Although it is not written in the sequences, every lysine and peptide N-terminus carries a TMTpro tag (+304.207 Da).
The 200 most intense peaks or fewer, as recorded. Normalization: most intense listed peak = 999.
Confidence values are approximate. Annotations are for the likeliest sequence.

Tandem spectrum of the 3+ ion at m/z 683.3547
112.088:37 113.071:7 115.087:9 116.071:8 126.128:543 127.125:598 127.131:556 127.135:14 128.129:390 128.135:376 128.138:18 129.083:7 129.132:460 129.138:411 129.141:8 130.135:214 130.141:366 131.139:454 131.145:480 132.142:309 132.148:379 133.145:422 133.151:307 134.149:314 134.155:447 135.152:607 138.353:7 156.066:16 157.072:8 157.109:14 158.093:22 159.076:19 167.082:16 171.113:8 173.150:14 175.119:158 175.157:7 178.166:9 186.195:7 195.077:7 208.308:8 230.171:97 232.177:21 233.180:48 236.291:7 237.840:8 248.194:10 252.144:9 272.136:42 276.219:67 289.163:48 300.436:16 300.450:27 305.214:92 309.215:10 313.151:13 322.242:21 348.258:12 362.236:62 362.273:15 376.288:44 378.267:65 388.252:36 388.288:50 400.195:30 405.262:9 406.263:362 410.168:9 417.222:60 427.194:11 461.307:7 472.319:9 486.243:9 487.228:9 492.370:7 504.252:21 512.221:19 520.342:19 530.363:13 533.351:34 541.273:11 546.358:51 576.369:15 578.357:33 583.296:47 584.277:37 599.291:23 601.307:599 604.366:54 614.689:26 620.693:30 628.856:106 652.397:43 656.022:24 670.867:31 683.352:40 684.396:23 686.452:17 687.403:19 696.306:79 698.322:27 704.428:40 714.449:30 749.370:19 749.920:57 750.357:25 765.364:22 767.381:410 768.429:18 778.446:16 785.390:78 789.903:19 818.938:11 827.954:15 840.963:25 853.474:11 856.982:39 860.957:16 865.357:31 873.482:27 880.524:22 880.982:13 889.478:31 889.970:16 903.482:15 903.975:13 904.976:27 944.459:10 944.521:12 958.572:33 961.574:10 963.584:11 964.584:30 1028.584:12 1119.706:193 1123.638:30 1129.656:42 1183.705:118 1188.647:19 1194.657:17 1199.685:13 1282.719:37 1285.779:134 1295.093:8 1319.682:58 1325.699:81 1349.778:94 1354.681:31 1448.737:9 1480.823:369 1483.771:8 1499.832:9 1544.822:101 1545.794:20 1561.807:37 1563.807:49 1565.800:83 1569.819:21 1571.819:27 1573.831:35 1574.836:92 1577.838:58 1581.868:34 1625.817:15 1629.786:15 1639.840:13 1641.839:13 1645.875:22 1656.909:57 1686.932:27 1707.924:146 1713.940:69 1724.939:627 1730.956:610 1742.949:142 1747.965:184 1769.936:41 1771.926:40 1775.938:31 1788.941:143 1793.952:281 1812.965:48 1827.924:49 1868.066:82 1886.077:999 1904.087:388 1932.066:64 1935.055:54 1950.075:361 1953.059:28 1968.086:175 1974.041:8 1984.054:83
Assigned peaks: 175.119: y1, 289.163: y2, 417.222: y3, 504.252: y4, 601.307: y5, 865.357: y7, 406.263: b1, 604.366: b3, 1183.705: b5, 157.109: y1-H2O, 158.093: y1-NH3, 272.136: y2-NH3, 400.195: y3-NH3, 486.243: y4-H2O, 487.228: y4-NH3, 583.296: y5-H2O, 584.277: y5-NH3, 767.381: y7-H3PO4, 1199.685: y8-H3PO4, 687.403: b4-CH4SO, 1119.706: b5-CH4SO, 1349.778: b7-H3PO4, 378.267: a1, 576.369: a3, 683.352: p+++, 313.151: int PSQ, 427.194: int PSQN, 778.446: int PTM[Oxidation]K, 112.088: imm R-NH3, 305.214: whole tag, 126.128: reporter ion, 127.125: reporter ion, 127.131: reporter ion, 127.135: reporter ion, 128.129: reporter ion, 128.135: reporter ion, 128.138: reporter ion, 129.132: reporter ion, 129.138: reporter ion, 129.141: reporter ion, 130.135: reporter ion, 130.141: reporter ion, 131.139: reporter ion, 131.145: reporter ion, 132.142: reporter ion, 132.148: reporter ion, 133.145: reporter ion, 133.151: reporter ion, 134.149: reporter ion, 134.155: reporter ion, 135.152: reporter ion
Peptide: TPTM[Oxidation]KPS[Phospho]PSQNR, 0.99
Modifications: oxidation on M4 and phosphorylation on S7
Elemental formula: C71[13C]14H145N20[15N]4O29PS
Calculated monoisotopic mass: 2047.0419 Da
Precursor mass error: +0.2 ppm
Matched intensity: 56%
Backbone bonds with an ion: 8 of 11
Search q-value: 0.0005
Protein: Striated muscle preferentially expressed protein kinase (SPEG, Q15772)
Precursor neutral mass: 2047.042 Da
Order not shown by the fragments: P2-T3, M4-K5, P6-S7

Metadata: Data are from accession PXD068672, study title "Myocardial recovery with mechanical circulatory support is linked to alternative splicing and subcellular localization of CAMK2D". The sample was sourced from Homo sapiens. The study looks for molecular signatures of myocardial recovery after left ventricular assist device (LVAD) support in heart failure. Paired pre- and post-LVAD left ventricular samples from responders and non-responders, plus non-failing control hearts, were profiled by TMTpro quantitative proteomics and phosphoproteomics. Sample conditions: material: left ventricular myocardium. The digest was prepared with trypsin. MS used: Q Exactive HF-X. Fragment m/z values are singly charged equivalents where a charge could be assigned, and as recorded otherwise.